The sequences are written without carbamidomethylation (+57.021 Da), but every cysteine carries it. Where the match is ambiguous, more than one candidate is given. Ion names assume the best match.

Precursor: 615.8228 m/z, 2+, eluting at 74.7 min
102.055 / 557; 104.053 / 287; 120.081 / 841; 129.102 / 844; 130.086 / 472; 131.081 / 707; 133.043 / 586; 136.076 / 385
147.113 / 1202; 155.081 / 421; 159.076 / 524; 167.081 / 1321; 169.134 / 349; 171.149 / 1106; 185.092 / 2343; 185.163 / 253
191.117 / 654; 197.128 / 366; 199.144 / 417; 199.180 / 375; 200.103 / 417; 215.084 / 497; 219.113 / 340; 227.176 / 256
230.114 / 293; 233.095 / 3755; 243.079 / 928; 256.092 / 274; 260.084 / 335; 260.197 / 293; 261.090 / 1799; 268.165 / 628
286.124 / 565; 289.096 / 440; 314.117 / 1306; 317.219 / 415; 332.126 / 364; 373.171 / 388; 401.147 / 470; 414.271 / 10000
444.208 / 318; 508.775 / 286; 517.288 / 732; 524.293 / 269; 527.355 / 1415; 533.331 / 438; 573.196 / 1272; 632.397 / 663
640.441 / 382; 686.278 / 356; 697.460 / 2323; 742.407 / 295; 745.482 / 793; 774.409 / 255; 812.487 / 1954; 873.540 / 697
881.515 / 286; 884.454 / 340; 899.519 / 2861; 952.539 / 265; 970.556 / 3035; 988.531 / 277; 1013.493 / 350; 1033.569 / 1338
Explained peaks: 102.055 [a1]; 104.053 [immonium M]; 129.102 [y1-H2O]; 130.086 [y1-NH3]; 131.081 [internal AS-CO]; 147.113 [y1]; 155.081 [internal PG]; 159.076 [internal AS]; 199.180 [internal LI-CO]; 227.176 [internal LI]; 233.095 [a2]; 243.079 [b2-H2O]; 260.197 [y2]; 261.090 [b2]; 268.165 [internal IPG]; 314.117 [b3-H2O]; 317.219 [y3]; 332.126 [b3]; 373.171 [internal SN[Deamidated]GL]; 401.147 [b4-H2O]; 414.271 [y4]; 527.355 [y5]; 573.196 [b6-H2O]; 640.441 [y6]; 686.278 [b7-H2O]; 697.460 [y7]; 812.487 [y8]; 881.515 [y9-H2O]; 899.519 [y9]; 952.539 [y10-H2O]; 970.556 [y10]
Match: EMASN[Deamidated]GLIPGIK [near certain]
Share of listed intensity explained: 68% | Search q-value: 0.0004 | Protein: Small ribosomal subunit protein uS14 (rpsN, A0A6N2REK5) | Position in protein: 84-95 | Organism: Bacteroides intestinalis | Observed mass: 1229.631 Da | Order not fixed by the main ion series: E1-M2

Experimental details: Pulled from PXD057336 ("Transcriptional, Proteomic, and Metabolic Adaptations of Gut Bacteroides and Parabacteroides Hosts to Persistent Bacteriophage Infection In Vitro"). Pellets and lyophilized supernatants were lysed in SDS/TEAB, reduced with DTT, alkylated with IAA and trypsin-digested on S-Trap columns. 1D nanoLC-MS/MS ran on a 75 cm C18 column with a 140 min gradient on an Orbitrap Exploris 480, top-15 DDA. Proteolysis: trypsin. Acquisition: HCD on Orbitrap Exploris 480.